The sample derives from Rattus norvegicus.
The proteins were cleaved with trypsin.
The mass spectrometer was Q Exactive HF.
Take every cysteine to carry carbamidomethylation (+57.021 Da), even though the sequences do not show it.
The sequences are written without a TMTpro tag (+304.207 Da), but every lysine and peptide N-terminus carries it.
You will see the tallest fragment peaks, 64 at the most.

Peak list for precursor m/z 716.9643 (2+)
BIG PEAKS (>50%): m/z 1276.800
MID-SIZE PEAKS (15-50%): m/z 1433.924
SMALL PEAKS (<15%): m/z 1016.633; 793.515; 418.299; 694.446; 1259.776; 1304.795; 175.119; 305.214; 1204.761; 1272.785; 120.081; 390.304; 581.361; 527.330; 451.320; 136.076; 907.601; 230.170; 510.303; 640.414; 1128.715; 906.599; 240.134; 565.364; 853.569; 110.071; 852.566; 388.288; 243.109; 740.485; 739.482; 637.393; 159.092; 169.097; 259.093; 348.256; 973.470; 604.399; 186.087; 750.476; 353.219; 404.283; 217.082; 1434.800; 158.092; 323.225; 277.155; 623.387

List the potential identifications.
IYLVLPAALR 99%

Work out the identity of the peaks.
  136.076 imm(Y)
  158.092 y1-NH3
  175.119 y1
  305.214 cleaved tag
  390.304 a1
  418.299 b1
  510.303 y5-NH3
  527.330 y5
  581.361 b2
  623.387 y6-NH3
  640.414 y6
  694.446 b3
  739.482 y7
  793.515 b4
  852.566 y8
  906.599 b5